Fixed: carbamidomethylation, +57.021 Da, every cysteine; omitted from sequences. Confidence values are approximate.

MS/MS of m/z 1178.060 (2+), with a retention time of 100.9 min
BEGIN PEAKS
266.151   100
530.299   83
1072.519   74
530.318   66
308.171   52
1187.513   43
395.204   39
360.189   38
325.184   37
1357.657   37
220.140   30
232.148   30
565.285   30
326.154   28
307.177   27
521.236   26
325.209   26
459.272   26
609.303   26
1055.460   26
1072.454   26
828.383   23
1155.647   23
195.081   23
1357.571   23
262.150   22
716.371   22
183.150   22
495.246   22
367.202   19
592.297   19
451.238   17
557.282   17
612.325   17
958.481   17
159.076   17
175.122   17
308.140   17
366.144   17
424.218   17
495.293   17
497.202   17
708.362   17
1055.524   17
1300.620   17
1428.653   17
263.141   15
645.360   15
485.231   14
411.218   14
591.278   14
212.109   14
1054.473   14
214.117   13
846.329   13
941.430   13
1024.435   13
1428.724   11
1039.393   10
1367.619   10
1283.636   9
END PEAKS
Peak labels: {"175.12": "y1 +R", "459.27": "y4 +VQG", "530.30": "y5 +A", "716.37": "y7 +AN[Deamidated]", "958.48": "y9 +NQ", "1072.52": "y10 +N", "1300.62": "y12 +ID", "1357.66": "y13 +G", "325.18": "b3 +NPI", "1055.52": "b12", "1283.64": "b14 +ID", "195.08": "b2-NH3", "307.18": "b3-H2O", "395.20": "b4-NH3", "451.24": "b5-H2O", "609.30": "b7-H2O", "708.36": "b8-H2O"}
What it could be:
* NPISGSAVNSAGIDNNQAN[Deamidated]AVQGR | 0.85
Mods: deamidation on N19
Calculated monoisotopic mass: 2354.1211 Da
Intensity explained: 33%
Bonds covered: 9 of 23
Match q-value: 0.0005

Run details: Experimental condition: organism: Helicobacter pylori. Peptides were produced with trypsin as the protease.